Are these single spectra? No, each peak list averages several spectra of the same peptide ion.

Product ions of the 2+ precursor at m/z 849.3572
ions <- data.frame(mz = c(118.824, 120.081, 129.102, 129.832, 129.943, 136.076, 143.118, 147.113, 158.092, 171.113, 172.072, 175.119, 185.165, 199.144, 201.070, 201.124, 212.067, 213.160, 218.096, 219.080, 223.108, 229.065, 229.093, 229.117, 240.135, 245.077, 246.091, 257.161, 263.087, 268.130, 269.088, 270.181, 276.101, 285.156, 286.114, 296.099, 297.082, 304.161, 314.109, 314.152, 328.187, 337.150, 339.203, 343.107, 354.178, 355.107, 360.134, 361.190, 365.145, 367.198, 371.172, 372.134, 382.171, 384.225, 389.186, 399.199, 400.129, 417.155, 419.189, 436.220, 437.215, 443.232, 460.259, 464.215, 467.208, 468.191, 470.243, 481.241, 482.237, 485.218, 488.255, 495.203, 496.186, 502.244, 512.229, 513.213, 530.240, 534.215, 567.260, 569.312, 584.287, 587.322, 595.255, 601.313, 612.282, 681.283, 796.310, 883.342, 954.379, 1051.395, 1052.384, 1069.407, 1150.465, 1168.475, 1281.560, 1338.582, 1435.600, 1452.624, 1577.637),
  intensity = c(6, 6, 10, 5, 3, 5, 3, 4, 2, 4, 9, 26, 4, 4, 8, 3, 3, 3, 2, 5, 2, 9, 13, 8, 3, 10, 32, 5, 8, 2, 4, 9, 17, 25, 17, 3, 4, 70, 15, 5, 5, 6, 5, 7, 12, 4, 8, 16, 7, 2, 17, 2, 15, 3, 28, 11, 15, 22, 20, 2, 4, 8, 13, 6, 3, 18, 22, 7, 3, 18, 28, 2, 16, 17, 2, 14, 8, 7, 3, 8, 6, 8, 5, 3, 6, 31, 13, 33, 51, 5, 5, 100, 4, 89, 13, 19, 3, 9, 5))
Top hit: MNNGLVDASDFDDER
Probability correct: 0.99
Elemental formula: C68H104N20O29S
Interpreted peaks: y1 (175.12), y2 (304.16), y3 (419.19), y4 (534.22), y5 (681.28), y6 (796.31), y7 (883.34), y8 (954.38), y9 (1069.41), y10 (1168.48), y11 (1281.56), y12 (1338.58), y13 (1452.62), b2 (246.09), b3 (360.13), b4 (417.16), b5 (530.24), y1-NH3 (158.09), y9-H2O (1051.40), y9-NH3 (1052.38), y10-H2O (1150.47), y13-NH3 (1435.60), b2-NH3 (229.07), b3-NH3 (343.11), b4-NH3 (400.13), b5-H2O (512.23), b5-NH3 (513.21), b6-NH3 (612.28), a2 (218.10), a5 (502.24), GL-CO internal (143.12), GL internal (171.11), NG internal (172.07), LV-CO internal (185.17), LV internal (213.16), NN internal (229.09), DE internal (245.08), GLV internal (270.18), NGL internal (285.16), NNG internal (286.11), LVD internal (328.19), NGLV internal (384.23), NNGL internal (399.20), imm F (120.08)

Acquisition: Biological source: Escherichia coli. Frag. method: HCD.